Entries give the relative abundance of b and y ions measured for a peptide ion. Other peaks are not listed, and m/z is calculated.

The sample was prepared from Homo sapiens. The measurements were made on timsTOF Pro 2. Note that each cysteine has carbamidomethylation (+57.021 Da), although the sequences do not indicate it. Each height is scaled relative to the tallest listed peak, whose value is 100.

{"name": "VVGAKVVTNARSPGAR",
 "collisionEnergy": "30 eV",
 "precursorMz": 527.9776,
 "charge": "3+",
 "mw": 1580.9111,
 "mz": [1326.760, 929.491, 828.443, 741.929, 692.394, 663.884, 628.365, 564.318, 554.366, 548.335, 514.783, 487.262, 465.249, 455.298, 400.230, 357.704, 327.221, 327.203, 256.166, 246.156],
 "intensity": [21, 10, 10, 23, 100, 17, 27, 83, 5, 24, 69, 15, 11, 30, 20, 14, 23, 17, 26, 16],
 "assignment": ["y13", "y9", "y8", "y15++", "y14++", "y13++", "y12++", "y11++", "b6", "b11++", "y10++", "y5", "y9++", "b5", "y4", "y7++", "b7++", "b4", "b3", "y2"]}

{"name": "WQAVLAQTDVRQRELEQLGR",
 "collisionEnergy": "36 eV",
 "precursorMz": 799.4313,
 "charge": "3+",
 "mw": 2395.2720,
 "mz": [1111.587, 1105.604, 1041.574, 1013.505, 1006.056, 956.522, 864.461, 800.432, 749.908, 692.394, 669.372, 564.810, 485.251, 473.283, 386.182, 315.145],
 "intensity": [13, 13, 14, 19, 37, 22, 29, 100, 7, 39, 5, 7, 16, 11, 17, 21],
 "assignment": ["b19++", "y19++", "y18++", "b9", "y17++", "y16++", "y14++", "y13++", "y12++", "y11++", "b6", "y9++", "b4", "y4", "b3", "b2"]}

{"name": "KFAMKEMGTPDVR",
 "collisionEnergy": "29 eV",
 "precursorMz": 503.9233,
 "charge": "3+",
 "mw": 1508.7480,
 "mz": [1236.575, 1234.592, 1032.514, 904.419, 866.426, 775.377, 735.386, 644.336, 587.315, 516.761, 486.267, 478.248, 389.214, 347.208, 276.171, 274.187],
 "intensity": [10, 22, 12, 27, 26, 11, 10, 44, 22, 52, 45, 73, 39, 22, 23, 100],
 "assignment": ["b11", "y11", "y9", "y8", "b7", "y7", "b6", "y6", "y5", "y9++", "y4", "b4", "y3", "b3", "b2", "y2"]}

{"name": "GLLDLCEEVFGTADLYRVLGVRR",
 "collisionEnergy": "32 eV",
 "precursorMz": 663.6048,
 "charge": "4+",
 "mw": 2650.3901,
 "mz": [1418.823, 1176.561, 990.537, 861.494, 811.960, 738.426, 709.915, 659.391, 566.359, 399.224],
 "intensity": [39, 83, 39, 76, 37, 96, 100, 54, 83, 22],
 "assignment": ["y12", "b10", "y17++", "y15++", "y14++", "y13++", "y12++", "y11++", "y9++", "b4"]}

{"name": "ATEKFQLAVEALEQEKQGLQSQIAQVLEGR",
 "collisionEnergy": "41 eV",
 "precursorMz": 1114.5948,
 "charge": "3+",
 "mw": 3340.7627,
 "mz": [1555.822, 1456.777, 1430.753, 1383.243, 1262.672, 1228.664, 1117.589, 1113.098, 988.546, 889.478, 827.965, 772.431, 715.880, 705.357, 577.298, 361.183],
 "intensity": [82, 20, 56, 44, 62, 60, 48, 54, 90, 56, 44, 20, 46, 100, 36, 72],
 "assignment": ["b28++", "y26++", "b13", "y25++", "y23++", "y11", "b10", "y20++", "b9", "b8", "y15++", "y7", "b13++", "b6", "b5", "y3"]}

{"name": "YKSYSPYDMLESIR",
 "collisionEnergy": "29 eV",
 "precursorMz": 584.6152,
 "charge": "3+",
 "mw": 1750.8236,
 "mz": [1135.476, 1123.545, 1026.492, 1004.436, 863.429, 748.402, 629.293, 617.362, 562.276, 542.261, 504.278, 502.722, 379.198, 292.166],
 "intensity": [18, 37, 14, 37, 63, 47, 44, 68, 15, 13, 74, 100, 13, 29],
 "assignment": ["b9", "y9", "y8", "b8", "y7", "y6", "b5", "y5", "y9++", "b4", "y4", "b8++", "b3", "b2"]}